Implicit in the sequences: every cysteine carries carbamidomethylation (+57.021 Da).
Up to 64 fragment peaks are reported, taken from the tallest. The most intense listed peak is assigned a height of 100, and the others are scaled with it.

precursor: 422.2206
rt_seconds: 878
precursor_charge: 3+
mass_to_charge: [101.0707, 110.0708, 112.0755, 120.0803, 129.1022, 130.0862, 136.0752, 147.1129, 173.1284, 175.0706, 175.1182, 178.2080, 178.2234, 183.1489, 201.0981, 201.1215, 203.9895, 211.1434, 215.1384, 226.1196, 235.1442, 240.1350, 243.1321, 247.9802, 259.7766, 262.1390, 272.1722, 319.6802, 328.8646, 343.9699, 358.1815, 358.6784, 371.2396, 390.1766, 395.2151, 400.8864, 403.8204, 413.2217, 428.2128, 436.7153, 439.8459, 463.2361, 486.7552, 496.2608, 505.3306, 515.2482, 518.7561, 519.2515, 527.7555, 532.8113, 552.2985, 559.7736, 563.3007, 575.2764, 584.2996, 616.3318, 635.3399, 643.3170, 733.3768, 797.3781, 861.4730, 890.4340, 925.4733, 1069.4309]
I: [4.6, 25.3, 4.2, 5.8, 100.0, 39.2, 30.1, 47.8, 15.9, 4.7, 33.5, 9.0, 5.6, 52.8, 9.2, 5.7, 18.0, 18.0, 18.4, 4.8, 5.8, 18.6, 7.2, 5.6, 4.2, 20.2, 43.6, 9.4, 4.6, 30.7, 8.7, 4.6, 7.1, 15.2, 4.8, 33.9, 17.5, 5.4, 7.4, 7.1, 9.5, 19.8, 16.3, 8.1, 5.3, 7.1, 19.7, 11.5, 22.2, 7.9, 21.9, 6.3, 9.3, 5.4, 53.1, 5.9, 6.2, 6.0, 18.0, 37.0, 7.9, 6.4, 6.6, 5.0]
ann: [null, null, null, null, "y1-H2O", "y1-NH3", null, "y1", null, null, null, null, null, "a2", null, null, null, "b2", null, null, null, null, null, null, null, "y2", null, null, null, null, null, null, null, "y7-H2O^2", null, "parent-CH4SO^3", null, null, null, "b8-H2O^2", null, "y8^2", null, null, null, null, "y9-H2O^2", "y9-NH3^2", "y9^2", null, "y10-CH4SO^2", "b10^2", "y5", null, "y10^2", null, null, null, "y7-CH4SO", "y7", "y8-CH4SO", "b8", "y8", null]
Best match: PLEKSM(+15.99)STLDK
Match confidence: 99%
Runners-up: none close
Formula: C53H93N13O20S
Monoisotopic mass: 1263.6381 Da
Precursor mass error: +1.5 ppm
Bond coverage: 8 of 10
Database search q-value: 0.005
Order not shown by the fragments: S5-M6, S7-T8

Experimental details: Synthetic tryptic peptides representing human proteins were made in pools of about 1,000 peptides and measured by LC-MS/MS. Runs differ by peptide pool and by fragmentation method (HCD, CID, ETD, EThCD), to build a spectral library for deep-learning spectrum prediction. Fragmentation was carried out by HCD, with Orbitrap Fusion ETD as the instrument. The sample consists of synthetic peptides.